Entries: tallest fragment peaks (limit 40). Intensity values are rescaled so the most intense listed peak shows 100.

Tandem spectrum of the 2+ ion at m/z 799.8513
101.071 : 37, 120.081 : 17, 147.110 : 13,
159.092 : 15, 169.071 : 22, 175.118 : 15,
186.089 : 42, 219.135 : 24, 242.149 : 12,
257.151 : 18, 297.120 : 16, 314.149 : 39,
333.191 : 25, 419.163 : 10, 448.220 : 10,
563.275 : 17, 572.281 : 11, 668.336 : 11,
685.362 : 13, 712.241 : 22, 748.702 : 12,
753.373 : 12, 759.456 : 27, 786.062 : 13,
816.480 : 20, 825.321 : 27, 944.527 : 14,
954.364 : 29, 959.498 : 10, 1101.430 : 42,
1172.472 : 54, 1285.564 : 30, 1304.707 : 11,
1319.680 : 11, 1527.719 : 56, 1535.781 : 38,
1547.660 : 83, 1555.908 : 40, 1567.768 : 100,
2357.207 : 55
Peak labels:
101.071: immonium Q
120.081: immonium F
159.092: immonium W
186.089: b2
297.120: b3-NH3
314.149: b3
333.191: y2
448.220: y3
712.241: y5
825.321: y6
954.364: y7
1101.430: y8
1172.472: y9
1285.564: y10
Possible peptides:
1) GQQLAFELC[+45.9877]DDWK (0.99)
Modified residues: methylthio (MMTS) blocking on C9
Error: -1.5 ppm
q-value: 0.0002
Protein: Elongation factor 1-gamma-A-like (eef1g, A0AAD8CGI8)
Position in protein: 350-362

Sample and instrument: Species: Acipenser baerii. Cleavage enzyme: trypsin. Mass spectrometer used: Orbitrap Exploris 480.